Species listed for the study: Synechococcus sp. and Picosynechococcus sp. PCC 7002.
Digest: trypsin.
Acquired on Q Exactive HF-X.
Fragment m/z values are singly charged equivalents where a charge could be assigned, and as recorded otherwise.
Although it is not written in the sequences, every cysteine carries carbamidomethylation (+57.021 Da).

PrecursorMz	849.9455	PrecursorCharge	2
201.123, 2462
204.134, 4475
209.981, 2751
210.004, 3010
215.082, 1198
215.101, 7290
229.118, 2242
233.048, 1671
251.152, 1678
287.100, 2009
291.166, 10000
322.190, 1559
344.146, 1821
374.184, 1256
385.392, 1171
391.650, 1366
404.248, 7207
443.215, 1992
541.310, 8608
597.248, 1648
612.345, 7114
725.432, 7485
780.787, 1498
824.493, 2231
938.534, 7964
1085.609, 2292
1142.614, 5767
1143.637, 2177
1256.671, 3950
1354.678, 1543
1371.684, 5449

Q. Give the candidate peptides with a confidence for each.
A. VDLDNGFNVLAHISGK
Estimated confidence: 99%
Alternative assignments: n/a

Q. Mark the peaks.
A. 291.17 y3, 541.31 y5, 938.53 y9, 725.43 y7, 215.10 b2, 404.25 y4, 612.35 y6, 1142.61 y11, 1371.68 y13, 204.13 y2, 1256.67 y12, 201.12 int(IS), 1085.61 y10, 229.12 int(DL), 824.49 y8, 287.10 int(DNG), 443.22 b4, 344.15 int(DLD), 251.15 int(HI), 597.25 b6-NH3, 1354.68 y13-NH3

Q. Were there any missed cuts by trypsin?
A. None were missed.